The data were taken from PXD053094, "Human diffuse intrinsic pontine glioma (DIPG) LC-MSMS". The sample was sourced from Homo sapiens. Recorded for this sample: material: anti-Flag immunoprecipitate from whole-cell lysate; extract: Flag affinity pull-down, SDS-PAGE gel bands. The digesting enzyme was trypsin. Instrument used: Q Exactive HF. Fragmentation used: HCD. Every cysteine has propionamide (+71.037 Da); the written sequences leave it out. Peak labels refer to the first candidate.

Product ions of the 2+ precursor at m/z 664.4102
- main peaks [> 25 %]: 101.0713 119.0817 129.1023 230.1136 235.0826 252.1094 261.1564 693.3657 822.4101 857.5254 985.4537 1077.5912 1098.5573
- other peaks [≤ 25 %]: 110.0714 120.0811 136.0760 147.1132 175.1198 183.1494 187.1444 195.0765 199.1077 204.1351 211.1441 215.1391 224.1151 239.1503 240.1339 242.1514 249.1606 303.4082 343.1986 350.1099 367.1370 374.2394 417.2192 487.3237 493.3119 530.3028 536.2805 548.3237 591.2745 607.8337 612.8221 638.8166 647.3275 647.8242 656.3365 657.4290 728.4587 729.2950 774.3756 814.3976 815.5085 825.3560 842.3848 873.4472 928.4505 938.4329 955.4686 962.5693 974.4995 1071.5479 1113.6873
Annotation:
ion	m/z
y7	857.53
immonium Q	101.07
a2	187.14
b3	343.20
y1	175.12
b2	215.14
y4	548.32
immonium Y	136.08
y9	1113.69
y8²⁺	493.31
Sequences that fit:
#1 TLQKPVLPLYR (high)
Modifications: none
Formula: C63H106N16O15
Precursor mass error: +2.6 ppm
Explained intensity: 20%
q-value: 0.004
Protein's organism: Homo sapiens